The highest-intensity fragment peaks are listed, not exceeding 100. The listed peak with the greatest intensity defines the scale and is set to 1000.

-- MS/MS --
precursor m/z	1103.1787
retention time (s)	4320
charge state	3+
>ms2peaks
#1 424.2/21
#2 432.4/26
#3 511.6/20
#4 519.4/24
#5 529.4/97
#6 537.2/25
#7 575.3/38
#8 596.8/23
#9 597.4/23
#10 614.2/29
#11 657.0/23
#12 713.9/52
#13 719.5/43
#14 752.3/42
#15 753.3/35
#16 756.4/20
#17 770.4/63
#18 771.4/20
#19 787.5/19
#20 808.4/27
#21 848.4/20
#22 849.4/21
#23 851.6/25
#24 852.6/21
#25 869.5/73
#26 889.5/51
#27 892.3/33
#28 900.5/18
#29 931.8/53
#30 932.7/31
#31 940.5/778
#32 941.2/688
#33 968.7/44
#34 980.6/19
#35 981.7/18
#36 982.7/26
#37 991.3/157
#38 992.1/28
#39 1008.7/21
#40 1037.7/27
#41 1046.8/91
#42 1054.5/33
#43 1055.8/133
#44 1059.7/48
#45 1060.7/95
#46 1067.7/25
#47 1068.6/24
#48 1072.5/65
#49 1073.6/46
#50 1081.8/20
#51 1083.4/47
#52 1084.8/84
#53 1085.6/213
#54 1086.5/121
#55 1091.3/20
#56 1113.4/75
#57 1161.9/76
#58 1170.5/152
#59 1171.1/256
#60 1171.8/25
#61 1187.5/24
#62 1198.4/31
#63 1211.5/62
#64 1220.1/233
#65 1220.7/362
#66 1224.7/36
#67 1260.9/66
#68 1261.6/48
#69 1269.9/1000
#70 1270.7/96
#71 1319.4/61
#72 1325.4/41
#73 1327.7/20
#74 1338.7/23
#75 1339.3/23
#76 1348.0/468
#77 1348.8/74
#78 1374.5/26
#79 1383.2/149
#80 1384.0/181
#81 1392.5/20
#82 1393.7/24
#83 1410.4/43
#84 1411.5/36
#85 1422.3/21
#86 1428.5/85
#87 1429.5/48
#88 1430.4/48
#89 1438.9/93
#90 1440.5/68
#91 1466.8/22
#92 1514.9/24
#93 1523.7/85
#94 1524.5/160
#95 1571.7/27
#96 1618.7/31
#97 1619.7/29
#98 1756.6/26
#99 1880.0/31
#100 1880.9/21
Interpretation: IGDEQAGVVVDDETPPLEQQDSHESLAADSR, 0.99
Chemical formula: C136H215N39O57
Theoretical neutral mass: 3306.5124 Da
Precursor error: +0.6 ppm
Bonds covered: 14 of 30
Taxon: Saccharomyces cerevisiae
Measured neutral mass: 3306.514 Da
What each peak is: [(519.4, "y5"), (719.5, "y7 +SL"), (848.4, "y8 +E"), (1072.5, "y10 +SH"), (1187.5, "y11 +D"), (1880.0, "y17"), (940.5, "y17++"), (991.3, "y18++ +T"), (1055.8, "y19++ +E"), (1220.1, "y22++ +VDD"), (1269.9, "y23++ +V"), (1348.0, "y25++ +GV"), (1383.2, "y26++ +A"), (770.4, "b8"), (869.5, "b9 +V"), (1083.4, "b11 +VD"), (1327.7, "b13 +DE"), (1428.5, "b14 +T"), (1523.7, "b29++"), (1054.5, "y10-H2O"), (752.3, "b8-H2O"), (1046.8, "y29+++ or y19-H2O++"), (1170.5, "y21++ or y11-NH3"), (771.4, "b8 isotope"), (1073.6, "y10 isotope"), (1429.5, "b14 isotope"), (1880.9, "y17 isotope")]

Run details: Species of origin: Saccharomyces cerevisiae. Recorded for this sample: run type: fraction series; material: daughter cells; time: one synchronized cell cycle from virgin G1 cells; fraction: 1. Proteolysis was carried out with trypsin. Recorded on LTQ Orbitrap. Expect fragment mass errors of up to 0.5 m/z.